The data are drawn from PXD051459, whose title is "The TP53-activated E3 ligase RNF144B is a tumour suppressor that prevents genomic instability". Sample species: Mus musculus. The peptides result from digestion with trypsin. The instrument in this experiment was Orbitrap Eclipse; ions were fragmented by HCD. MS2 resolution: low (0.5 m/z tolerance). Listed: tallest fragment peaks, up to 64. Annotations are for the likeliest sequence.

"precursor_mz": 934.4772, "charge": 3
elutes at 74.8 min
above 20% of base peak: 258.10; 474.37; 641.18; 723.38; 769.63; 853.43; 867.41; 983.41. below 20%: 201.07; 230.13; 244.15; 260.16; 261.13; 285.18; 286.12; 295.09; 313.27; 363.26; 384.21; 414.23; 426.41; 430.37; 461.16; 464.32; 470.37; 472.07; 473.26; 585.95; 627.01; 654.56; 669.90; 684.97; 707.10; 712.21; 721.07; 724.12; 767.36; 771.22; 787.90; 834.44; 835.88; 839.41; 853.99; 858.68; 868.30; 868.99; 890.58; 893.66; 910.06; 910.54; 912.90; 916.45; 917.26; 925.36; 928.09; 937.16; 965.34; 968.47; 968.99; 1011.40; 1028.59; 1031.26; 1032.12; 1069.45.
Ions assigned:
  260.16 y2 +IK
  430.37 y4 +GL
  723.38 y7 +PPV
  867.41 y9 +GS
  968.47 y10 +T
  641.18 y13^2+ +PSQ
  721.07 y14^2+ +C(+57.02)
  769.63 y15^2+ +P
  910.06 y18^2+ +LPA
  983.41 b11
  965.34 b11-18
  853.43 b18^2+ or y17^2+
  868.30 y9 isotope
Potential peptides:
* AGVGGTEGPEQLPAPC(+57.02)PSQTGSPPVGLIK 90%
Modifications: carbamidomethylation on C16 | Theoretical neutral mass: 2800.4065 Da | Explained intensity: 39% | Bonds covered: 9 of 28 | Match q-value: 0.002 | Species: Mus musculus | Measured neutral mass: 2800.410 Da | Peptide ends: one end was not made by the enzyme | Residues the ladder does not order: A1-Q11, L12-A14, P17-Q19, G21-S22, P23-V25, G26-L27, I28-K29